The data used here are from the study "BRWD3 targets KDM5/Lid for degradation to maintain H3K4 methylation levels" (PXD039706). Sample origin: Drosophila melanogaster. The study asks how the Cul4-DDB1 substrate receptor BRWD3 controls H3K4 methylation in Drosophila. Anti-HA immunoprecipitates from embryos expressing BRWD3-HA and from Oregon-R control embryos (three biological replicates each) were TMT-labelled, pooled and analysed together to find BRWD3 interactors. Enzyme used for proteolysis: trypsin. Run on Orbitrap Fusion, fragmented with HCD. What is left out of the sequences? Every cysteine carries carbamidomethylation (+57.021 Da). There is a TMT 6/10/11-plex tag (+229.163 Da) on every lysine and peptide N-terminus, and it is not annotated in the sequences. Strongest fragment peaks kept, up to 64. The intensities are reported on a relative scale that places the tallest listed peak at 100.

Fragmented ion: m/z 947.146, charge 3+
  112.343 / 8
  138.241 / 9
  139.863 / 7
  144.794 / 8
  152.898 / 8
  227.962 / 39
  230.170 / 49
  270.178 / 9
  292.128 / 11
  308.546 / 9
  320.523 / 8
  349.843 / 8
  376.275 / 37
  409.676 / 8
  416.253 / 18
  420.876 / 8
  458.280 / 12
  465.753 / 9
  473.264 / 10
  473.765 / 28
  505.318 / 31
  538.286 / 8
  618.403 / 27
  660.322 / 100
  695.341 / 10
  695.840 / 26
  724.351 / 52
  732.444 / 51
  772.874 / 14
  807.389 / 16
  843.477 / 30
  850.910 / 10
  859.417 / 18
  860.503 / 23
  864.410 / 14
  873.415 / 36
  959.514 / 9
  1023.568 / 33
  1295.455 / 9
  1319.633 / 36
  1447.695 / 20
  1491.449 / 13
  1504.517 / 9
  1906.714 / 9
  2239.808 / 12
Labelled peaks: 660.322 b(7)^2+, 724.351 b(9)^2+, 732.444 y(4), 230.170 intact tag, 376.275 y(1), 1319.633 b(7), 873.415 b(12)^2+, 1023.568 y(6), 505.318 y(2), 843.477 y(5)-NH3, 473.765 b(4)^2+, 618.403 y(3), 695.840 b(8)^2+, 860.503 y(5), 1447.695 b(9), 416.253 b(3)^2+, 807.389 b(11)-H2O^2+, 864.410 b(12)-H2O^2+, 772.874 b(10)^2+, 292.128 internal YQ, 538.286 b(5)^2+
Putative peptide: EKDDEEDAGPSNAYQNLEK
Match confidence: 99%
Elemental formula: C112[13C]12H194N27[15N]3O45 | Monoisotopic mass: 2838.4128 Da | Intensity explained: 72% | Cleavages seen: 14 of 18 | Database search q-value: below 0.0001 | Observed mass: 2838.416 Da